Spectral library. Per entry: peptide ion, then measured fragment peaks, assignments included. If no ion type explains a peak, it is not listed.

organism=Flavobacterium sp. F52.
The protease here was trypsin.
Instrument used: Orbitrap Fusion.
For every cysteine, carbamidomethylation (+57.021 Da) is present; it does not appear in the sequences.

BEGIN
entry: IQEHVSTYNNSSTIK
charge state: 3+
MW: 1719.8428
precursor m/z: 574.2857
# m/z|Rel. Int. [%]|Annotation
267.109|4|int. EH
338.675|6|b6-H2O++
339.172|5|b6-NH3++
347.681|7|b6++
389.196|14|b7-H2O++
398.202|3|b7++
448.275|27|y4
463.736|3|y8++
470.728|4|b8-H2O++
480.254|6|a4
494.236|4|int. QEHV
505.737|4|y9-NH3++
508.251|32|b4
528.246|4|b9-NH3++
535.306|52|y5
536.754|9|b9++
568.284|6|p-H2O+++
568.609|23|p-NH3+++
568.946|28|p-NH3+++ iso1
593.773|9|b10++
607.317|18|b5
632.323|5|y6-NH3
637.293|5|b11++
649.349|72|y6
675.836|9|y12++
676.337|22|b6-H2O
694.347|15|b6
731.345|6|b13++
731.848|15|y13-NH3++
740.350|16|y13++
745.385|4|y7-H2O
746.363|27|y7-NH3
763.390|100|y7
777.388|47|b7-H2O
779.366|10|b14-NH3++
787.861|22|b14++
795.394|63|b7
795.872|44|y14-NH3++
796.391|64|b7 iso1
804.383|43|y14++
909.432|8|y8-NH3
926.455|22|y8
940.445|9|b8-H2O
958.464|8|b8
1027.505|4|y9
1097.511|4|y10-NH3
1114.540|10|y10
END
ID confidence: confident, 99%

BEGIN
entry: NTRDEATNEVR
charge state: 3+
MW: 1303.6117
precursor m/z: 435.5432
# m/z|Rel. Int. [%]|Annotation
274.193|14|y2
299.631|4|b5-H2O++
343.160|4|int. NEV
345.141|4|int. TNE
373.183|6|int. TRD
385.217|5|y3-H2O
403.231|42|y3
470.196|5|b4-NH3
487.224|8|b4
499.260|5|y4-H2O
500.244|14|y4-NH3
517.270|100|y4
545.268|9|y9++
545.765|12|y9++ iso1
586.784|9|y10-H2O++
588.273|29|a5
595.790|44|y10++
599.244|23|b5-NH3
600.308|5|y5-H2O
601.282|24|y5-NH3
616.267|71|b5
618.318|73|y5
659.307|16|a6
669.291|10|b6-H2O
670.272|9|b6-NH3
687.300|83|b6
689.352|21|y6
760.352|5|a7
770.344|6|b7-H2O
771.334|5|b7-NH3
788.364|5|b7
END
ID confidence: confident, 99%

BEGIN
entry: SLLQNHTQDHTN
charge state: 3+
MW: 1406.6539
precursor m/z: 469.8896
# m/z|Rel. Int. [%]|Annotation
234.105|1|y2
353.155|2|y3-H2O
371.168|2|y3
417.682|3|y7-H2O++
426.682|3|y7++
440.878|2|y11+++
468.178|1|y4-H2O
474.697|4|y8-H2O++
475.196|5|y8-NH3++
483.705|10|y8++
486.193|2|y4
538.728|20|y9-H2O++
539.222|21|y9-NH3++
547.731|23|y9++
595.268|24|y10-H2O++
595.764|35|y10-NH3++
597.223|1|y5-NH3
604.274|100|y10++
614.251|5|y5
651.813|2|y11-H2O++
652.301|1|y11-NH3++
652.808|2|y11-NH3++ iso1
660.814|9|y11++
697.292|2|y6-H2O
698.274|2|y6-NH3
715.297|10|y6
834.354|4|y7-H2O
835.331|1|y7-NH3
852.361|5|y7
948.380|1|y8-H2O
949.384|2|y8-NH3
966.396|11|y8
END
ID confidence: confident, 99%